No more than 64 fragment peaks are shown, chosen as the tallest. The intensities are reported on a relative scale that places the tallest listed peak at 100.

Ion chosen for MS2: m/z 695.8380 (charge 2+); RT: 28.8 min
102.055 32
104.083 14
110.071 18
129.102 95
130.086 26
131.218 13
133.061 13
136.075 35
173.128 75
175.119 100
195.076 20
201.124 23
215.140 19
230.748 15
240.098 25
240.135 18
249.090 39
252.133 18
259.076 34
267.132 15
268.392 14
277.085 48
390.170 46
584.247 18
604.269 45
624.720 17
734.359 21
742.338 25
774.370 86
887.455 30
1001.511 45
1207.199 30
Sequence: M[+15.9949]EINIGIGEQDR
Match confidence: almost certain, 99%
Formula: C56H95N17O22S; Calculated mass: 1389.6558 Da; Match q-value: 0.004; Protein: Probable dna-binding stress protein (PA0962, Q9I4Z7); Position in protein: 1-12; Residues the ladder does not order: M1-E2, G6-I7, G8-D11
Annotated peaks: 102.055: E immonium; 175.119: y1; 249.090: a2; 259.076: b2-H2O; 277.085: b2; 390.170: b3; 604.269: y5; 774.370: y7; 887.455: y8

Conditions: Material from Pseudomonas aeruginosa PAO1 was analysed. The sample: strain: MPAO1 mvaU-His; material: purified MvaU-His protein (gel band). Protein cleavage by trypsin. The instrument in this experiment was Q Exactive.